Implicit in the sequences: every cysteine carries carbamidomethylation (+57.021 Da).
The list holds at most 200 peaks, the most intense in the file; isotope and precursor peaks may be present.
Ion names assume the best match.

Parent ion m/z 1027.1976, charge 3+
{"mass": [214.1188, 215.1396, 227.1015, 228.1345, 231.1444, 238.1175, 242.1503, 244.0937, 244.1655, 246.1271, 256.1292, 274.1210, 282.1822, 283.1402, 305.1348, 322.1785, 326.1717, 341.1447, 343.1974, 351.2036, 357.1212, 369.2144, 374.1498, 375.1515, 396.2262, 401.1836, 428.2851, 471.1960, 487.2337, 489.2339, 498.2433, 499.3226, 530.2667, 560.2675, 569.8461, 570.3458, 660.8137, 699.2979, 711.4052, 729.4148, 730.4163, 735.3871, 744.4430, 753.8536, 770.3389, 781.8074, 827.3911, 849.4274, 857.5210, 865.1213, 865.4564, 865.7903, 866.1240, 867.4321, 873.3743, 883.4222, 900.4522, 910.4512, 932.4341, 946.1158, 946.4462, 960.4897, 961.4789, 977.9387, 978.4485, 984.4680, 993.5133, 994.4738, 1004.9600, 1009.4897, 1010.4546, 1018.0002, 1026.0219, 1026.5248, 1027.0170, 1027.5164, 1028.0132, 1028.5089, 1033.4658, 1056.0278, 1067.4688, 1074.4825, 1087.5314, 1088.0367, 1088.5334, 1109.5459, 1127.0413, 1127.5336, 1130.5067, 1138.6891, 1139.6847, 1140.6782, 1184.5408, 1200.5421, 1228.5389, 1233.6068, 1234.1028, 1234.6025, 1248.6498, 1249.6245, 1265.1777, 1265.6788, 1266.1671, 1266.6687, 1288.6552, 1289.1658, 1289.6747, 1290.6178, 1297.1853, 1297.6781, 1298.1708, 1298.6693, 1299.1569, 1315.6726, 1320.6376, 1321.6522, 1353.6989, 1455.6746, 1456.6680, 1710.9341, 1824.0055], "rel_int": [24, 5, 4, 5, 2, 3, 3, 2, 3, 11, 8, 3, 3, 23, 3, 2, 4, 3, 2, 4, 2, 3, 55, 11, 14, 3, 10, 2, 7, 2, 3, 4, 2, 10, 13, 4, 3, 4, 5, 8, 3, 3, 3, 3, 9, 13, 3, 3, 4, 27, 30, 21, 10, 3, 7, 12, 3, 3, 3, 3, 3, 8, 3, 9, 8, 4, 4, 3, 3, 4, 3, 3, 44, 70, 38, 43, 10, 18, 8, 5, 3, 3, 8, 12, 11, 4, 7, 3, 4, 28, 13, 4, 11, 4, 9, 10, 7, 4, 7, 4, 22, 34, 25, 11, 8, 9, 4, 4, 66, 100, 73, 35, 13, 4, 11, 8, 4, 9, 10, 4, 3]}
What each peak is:
1297.68: y24++ iso1
1298.17: y24++ iso2
1297.19: y24++
374.15: b3
1298.67: y24++ iso3
1265.68: y24-CH4SO++ iso1
1138.69: y11
214.12: b2
1265.18: y24-CH4SO++
396.23: QVPA internal
569.85: y11++
1139.68: y11 iso1
375.15: b3 iso1
428.29: y4
1289.17: y24-NH3++ iso1
1288.66: y24-NH3++
729.41: y7
1248.65: y23++
487.23: b4
711.41: y7-H2O
1710.93: y16
857.52: y8
570.35: y11++ iso1
1140.68: y11 iso2
1289.67: y24-NH3++ iso2
499.32: y5
1353.70: y25++
699.30: PPEM(ox)EV internal
1824.01: y17
282.18: PAL internal
730.42: y7 iso1
357.12: b3-NH3
Potential peptides:
#1 NVCLPPEM(ox)EVALTEDQVPALKTEAPLAK [90%]
Mods: oxidation on M8 | Calculated monoisotopic mass: 3078.5617 Da | Protein match: Microtubule-associated protein 4 (MAP4, P27816) | Observed mass: 3078.571 Da

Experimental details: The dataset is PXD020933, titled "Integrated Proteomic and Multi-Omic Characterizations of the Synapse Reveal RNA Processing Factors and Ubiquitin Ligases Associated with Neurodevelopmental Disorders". The study's record names Homo sapiens and Mus musculus. Experimental condition: strain: hiPSC-derived induced neurons; material: induced neurons; time: 3 weeks; extract: postsynaptic density fraction. Protease for the digest: trypsin. Spectra from Q Exactive, fragmentation method HCD.